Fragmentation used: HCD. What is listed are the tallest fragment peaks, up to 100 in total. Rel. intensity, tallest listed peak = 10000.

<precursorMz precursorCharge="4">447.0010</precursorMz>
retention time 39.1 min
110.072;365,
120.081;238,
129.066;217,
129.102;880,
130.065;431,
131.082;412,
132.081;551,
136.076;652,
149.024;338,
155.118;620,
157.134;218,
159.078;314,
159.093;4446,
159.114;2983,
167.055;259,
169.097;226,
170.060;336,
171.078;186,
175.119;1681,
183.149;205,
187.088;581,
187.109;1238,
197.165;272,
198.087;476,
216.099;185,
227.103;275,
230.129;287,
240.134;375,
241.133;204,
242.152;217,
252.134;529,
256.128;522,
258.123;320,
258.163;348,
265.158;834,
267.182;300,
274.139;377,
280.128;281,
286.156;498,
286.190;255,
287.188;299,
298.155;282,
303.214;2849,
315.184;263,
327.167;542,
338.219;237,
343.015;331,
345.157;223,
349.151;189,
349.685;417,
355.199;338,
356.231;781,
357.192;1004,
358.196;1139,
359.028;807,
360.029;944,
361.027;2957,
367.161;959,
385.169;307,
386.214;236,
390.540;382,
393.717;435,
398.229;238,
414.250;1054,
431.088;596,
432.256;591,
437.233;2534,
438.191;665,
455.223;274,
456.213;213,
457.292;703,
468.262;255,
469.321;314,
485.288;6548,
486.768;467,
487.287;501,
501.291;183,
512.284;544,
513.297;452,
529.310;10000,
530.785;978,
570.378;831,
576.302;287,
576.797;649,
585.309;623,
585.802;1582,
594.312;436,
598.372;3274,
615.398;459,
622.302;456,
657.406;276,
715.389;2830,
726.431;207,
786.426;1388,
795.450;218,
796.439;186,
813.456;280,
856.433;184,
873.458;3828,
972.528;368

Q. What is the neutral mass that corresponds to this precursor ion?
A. 1783.975 Da, from (m/z − 1.00728) × 4.

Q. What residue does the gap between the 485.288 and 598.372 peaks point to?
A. The gap equals 113.084 and corresponds to leucine or isoleucine (L/I), which has a residue mass of 113.084.

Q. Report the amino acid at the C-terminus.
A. Residue: arginine (R).

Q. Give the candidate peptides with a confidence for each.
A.
- KWVAIQSVSAWPEKR (prob. 99%)

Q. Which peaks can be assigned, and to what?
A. y1 = 175.119; y2 = 303.214; y3 = 432.256; y4 = 529.310; y4++ = 265.158; y5 = 715.389; y5++ = 358.196; y6 = 786.426; y6++ = 393.717; y7 = 873.458; y7++ = 437.233; y8 = 972.528; y8++ = 486.768; y10++ = 594.312; b2 = 315.184; b3 = 414.250; b4 = 485.288; b5 = 598.372; b6 = 726.431; b7 = 813.456; y2-NH3 = 286.190; y4-NH3 = 512.284; y5-NH3++ = 349.685; y7-NH3 = 856.433; y10-H2O++ = 585.309; y10-NH3++ = 585.802; b2-NH3 = 298.155; b4-NH3 = 468.262; b7-H2O = 795.450; b7-NH3 = 796.439; b7-H2O++ = 398.229; a2 = 287.188; a4 = 457.292; a5 = 570.378; int. SA-CO = 131.082; int. SA = 159.078; int. SV-CO = 159.114; int. SV-H2O = 169.097; int. SV = 187.109; int. QS-H2O = 198.087; int. QS = 216.099; int. PE = 227.103; int. AW-CO = 230.129; int. IQ = 242.152; int. SVS-H2O = 256.128; int. AW = 258.123; int. SVS = 274.139; int. WV = 286.156; int. SAW = 345.157; int. PEK = 355.199; int. WVA = 357.192; Imm-W = 159.093

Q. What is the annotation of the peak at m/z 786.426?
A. Peak at m/z 786.426, assigned y6: the last 6 residues (AWPEKR), charge 1+.